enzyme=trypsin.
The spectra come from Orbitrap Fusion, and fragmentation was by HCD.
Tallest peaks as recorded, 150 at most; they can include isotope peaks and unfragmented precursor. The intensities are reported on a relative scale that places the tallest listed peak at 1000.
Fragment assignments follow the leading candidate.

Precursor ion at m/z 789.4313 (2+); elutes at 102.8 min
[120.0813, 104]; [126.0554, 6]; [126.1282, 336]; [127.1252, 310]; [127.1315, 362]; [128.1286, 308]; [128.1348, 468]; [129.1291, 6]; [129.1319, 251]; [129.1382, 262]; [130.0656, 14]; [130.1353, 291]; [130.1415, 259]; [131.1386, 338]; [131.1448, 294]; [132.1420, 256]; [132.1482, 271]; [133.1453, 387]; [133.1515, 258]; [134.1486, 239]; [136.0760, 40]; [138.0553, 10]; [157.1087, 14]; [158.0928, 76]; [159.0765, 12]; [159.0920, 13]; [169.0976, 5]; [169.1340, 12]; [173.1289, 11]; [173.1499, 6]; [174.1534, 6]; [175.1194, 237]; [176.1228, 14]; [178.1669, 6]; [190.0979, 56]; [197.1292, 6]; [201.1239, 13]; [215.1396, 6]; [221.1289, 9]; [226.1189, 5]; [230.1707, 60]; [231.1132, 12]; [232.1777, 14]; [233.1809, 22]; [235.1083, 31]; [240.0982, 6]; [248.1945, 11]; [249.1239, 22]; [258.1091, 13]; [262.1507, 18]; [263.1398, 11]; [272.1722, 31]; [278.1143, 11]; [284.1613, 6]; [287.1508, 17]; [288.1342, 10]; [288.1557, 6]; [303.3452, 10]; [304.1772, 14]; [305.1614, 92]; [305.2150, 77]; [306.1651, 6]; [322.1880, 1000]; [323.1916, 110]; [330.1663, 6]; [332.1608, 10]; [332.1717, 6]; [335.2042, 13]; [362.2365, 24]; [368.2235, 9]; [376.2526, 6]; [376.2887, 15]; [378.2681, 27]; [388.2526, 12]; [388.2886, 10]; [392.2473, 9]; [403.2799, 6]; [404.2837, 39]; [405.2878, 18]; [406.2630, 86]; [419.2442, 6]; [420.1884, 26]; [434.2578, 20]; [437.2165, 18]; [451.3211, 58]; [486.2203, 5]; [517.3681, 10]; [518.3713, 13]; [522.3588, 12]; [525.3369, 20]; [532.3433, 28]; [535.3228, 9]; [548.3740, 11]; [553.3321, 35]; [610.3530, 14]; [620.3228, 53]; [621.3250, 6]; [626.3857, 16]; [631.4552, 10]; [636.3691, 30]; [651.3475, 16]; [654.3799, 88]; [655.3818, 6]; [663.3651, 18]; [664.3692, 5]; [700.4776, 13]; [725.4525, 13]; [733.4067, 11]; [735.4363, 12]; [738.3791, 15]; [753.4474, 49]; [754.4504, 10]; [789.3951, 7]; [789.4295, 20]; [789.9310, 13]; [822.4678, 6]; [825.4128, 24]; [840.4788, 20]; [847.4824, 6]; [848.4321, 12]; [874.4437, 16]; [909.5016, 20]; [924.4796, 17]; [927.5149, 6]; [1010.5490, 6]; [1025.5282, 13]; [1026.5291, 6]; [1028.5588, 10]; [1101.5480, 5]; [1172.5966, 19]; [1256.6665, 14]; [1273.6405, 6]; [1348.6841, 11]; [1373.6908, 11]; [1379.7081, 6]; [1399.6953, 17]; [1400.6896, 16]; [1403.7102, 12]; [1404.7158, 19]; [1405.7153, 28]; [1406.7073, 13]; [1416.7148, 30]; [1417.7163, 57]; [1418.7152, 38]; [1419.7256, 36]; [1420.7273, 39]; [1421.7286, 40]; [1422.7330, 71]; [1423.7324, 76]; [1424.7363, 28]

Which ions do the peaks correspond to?
175.1194	y1 +R
322.1880	y2 +F
437.2165	y3 +D
651.3475	y5 +TL
738.3791	y6 +S
825.4128	y7 +S
924.4796	y8 +V
1025.5282	y9 +T
1172.5966	y10 +F
406.2630	b1 +(+304.21)-T
553.3321	b2 +F
654.3799	b3 +T
753.4474	b4 +V
840.4788	b5 +S
927.5149	b6 +S
1028.5588	b7 +T
1256.6665	b9 +LD
157.1087	y1-H2O
158.0928	y1-NH3
304.1772	y2-H2O
305.1614	y2-NH3
420.1884	y3-NH3
535.3228	b2-H2O
636.3691	b3-H2O
735.4363	b4-H2O
822.4678	b5-H2O
909.5016	b6-H2O
1010.5490	b7-H2O
378.2681	a1
525.3369	a2
626.3857	a3
725.4525	a4
789.4295	precursor²⁺
173.1289	int. TV-CO
197.1292	int. TL-H2O
201.1239	int. TV
215.1396	int. TL
221.1289	int. FT-CO
231.1132	int. FT-H2O
249.1239	int. FT
288.1557	int. TVS
330.1663	int. TLD
120.0813	imm F
305.2150	tag ion
126.1282	reporter
127.1252	reporter
127.1315	reporter
128.1286	reporter
128.1348	reporter
129.1291	reporter
129.1319	reporter
129.1382	reporter
130.1353	reporter
130.1415	reporter
131.1386	reporter
131.1448	reporter
132.1420	reporter
132.1482	reporter
133.1453	reporter
133.1515	reporter
134.1486	reporter
176.1228	y1 13C
306.1651	y2-NH3 13C
323.1916	y2 13C
655.3818	b3 13C
754.4504	b4 13C
789.9310	precursor²⁺ 13C
1026.5291	y9 13C

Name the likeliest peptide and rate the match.
(+304.21)-TFTVSSTLDFR (confident, 99%)